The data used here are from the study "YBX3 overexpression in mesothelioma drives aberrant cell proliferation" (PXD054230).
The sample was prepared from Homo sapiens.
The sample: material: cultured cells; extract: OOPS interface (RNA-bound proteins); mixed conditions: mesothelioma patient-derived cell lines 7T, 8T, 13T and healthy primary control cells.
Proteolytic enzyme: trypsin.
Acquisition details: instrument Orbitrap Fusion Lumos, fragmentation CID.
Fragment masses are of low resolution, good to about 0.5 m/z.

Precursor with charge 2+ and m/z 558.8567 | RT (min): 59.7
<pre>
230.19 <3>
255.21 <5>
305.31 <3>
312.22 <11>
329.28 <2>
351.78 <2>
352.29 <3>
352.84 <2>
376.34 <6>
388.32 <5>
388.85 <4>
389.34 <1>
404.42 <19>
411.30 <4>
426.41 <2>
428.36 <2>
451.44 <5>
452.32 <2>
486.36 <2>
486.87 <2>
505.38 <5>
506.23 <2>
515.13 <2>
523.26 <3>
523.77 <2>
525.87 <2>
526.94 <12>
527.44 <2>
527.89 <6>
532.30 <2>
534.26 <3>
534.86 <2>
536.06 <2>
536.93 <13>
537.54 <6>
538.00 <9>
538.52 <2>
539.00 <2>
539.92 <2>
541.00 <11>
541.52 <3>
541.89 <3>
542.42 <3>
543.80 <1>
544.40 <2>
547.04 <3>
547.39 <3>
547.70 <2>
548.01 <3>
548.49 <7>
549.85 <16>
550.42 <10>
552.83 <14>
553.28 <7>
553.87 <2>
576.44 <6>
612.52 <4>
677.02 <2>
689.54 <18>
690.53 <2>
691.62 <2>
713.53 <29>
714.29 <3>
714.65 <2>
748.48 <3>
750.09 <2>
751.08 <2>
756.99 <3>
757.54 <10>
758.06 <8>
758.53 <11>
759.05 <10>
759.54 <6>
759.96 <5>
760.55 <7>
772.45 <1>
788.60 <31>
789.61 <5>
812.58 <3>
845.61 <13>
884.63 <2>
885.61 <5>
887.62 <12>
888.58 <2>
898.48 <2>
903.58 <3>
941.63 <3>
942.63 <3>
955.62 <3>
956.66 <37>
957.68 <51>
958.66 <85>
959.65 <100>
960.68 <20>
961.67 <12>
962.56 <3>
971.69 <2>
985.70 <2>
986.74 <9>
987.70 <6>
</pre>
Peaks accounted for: 329.28 (y3), 428.36 (y4), 612.52 (y6), 713.53 (y7), 404.42 (b1), 505.38 (b2), 576.44 (b3), 689.54 (b4), 788.60 (b5), 845.61 (b6), 942.63 (b7), 255.21 (y2-NH3), 312.22 (y3-NH3), 411.30 (y4-NH3), 376.34 (a1), 548.49 (a3), 760.55 (a5), 549.85 (parent-H2O^2), 506.23 (b2 13C), 690.53 (b4 13C), 789.61 (b5 13C)
Leading candidate: [TMTpro]-VTALVGPR 99%
Modifications: a TMTpro tag on the N-terminus
Molecular formula: C44[13C]7H90N12[15N]2O13
Theoretical neutral mass: 1115.6987 Da
Error: +0.1 ppm
Matched intensity: 24%
Bond coverage: 7 of 7
Source protein: Leukemia inhibitory factor receptor (LIFR, P42702)
Species: Homo sapiens
Order not fixed by the main ion series: none